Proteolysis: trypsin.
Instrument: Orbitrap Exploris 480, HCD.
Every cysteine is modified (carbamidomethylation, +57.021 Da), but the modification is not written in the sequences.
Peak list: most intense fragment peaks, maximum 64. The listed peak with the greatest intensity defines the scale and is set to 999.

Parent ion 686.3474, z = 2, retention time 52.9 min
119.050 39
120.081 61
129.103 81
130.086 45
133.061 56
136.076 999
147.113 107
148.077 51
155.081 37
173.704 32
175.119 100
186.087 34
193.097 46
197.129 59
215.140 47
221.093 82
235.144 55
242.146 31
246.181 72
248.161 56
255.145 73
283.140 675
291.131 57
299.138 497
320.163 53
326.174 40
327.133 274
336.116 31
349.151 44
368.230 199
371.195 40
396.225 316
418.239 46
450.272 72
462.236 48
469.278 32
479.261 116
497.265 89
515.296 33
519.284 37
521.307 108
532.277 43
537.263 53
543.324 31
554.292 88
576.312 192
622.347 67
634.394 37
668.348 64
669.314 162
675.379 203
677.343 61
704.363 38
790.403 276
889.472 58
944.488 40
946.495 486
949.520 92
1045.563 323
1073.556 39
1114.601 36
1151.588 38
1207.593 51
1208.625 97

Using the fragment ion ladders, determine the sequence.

From precursor m/z 686.3474 and charge 2+, the neutral mass comes to 1370.680 Da.

y series read C-terminus first; origin at water plus a proton (19.018):
y1 175.119: +156.101 = R
y 418.239: +243.120 = possibly D + K, or G + W, or R + S (order not shown)
y 519.284: +101.045 = T
y 576.312: +57.028 = G
y 675.379: +99.067 = V
y 790.403: +115.024 = D
y 889.472: +99.069 = V
y 946.495: +57.023 = G
y 1045.563: +99.068 = V
y 1208.625: +163.062 = Y
Going from the last y ion to the whole peptide (MH+): 163.06 = Y

These steps get as far as YYVGVDVGT<gap 243.120>R, leaving the gaps open.

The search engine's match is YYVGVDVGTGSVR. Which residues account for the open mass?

243.120 = GSV (calculated 243.122)
Peptide mass: 1370.683 Da (calculated).

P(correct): 99%
Fragment assignments: 136.076 Y immonium, 175.119 y1, 299.138 a2, 327.133 b2, 418.239 y4, 519.284 y5, 576.312 y6, 675.379 y7, 677.343 parent-H2O++, 790.403 y8, 889.472 y9, 946.495 y10, 1045.563 y11, 1208.625 y12
Probably mixed in: YGDSGEQIAGFVK/2 at m/z 685.83, with 147.113 y1, 221.093 b2, 246.181 y2, 336.116 b3, 450.272 y4, 521.307 y5, 634.394 y6, 1207.593 y12